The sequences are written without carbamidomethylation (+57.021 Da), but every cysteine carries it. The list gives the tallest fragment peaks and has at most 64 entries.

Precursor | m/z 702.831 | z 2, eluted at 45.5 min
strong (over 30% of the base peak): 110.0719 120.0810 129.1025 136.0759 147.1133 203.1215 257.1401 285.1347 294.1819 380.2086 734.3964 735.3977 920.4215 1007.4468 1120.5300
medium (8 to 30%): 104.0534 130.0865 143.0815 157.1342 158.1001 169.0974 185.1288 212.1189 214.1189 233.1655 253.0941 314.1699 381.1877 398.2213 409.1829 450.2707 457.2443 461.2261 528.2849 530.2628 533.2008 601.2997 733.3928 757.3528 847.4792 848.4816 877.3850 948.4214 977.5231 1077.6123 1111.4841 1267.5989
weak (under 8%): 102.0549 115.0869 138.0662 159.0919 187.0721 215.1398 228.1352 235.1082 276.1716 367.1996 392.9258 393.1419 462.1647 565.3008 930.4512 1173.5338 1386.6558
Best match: HFISYGGDAYFK
Confidence: almost certain
Alternative assignments: nothing close
Chemical formula: C68H89N15O18
Calculated monoisotopic mass: 1403.6510 Da
Share of listed intensity explained: 61%
Bond coverage: 9 of 11
Precursor neutral mass: 1403.647 Da
Order not fixed by the main ion series: G6-D8
Labelled peaks: 110.0719 = imm. H; 285.1347 = b2; 257.1401 = a2; 380.2086 = b3-H2O; 1120.5300 = y10; 136.0759 = imm. Y; 120.0810 = imm. F; 129.1025 = y1-H2O; 1007.4468 = y9; 294.1819 = y2; 147.1133 = y1; 920.4215 = y8; 948.4214 = b9; 877.3850 = b8; 1267.5989 = y11; 130.0865 = y1-NH3; 528.2849 = y4; 757.3528 = y7; 457.2443 = y3; 1111.4841 = b10; 398.2213 = b3; 276.1716 = y2-H2O; 235.1082 = int. AY; 187.0721 = int. DA; 393.1419 = int. YGGD

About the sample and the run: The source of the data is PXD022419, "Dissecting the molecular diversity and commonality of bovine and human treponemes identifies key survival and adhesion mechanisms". Conditions of this sample: organism: Treponema phagedenis; material: cell pellet. The protease used was trypsin. The mass spectrometer used for acquisition was Q Exactive.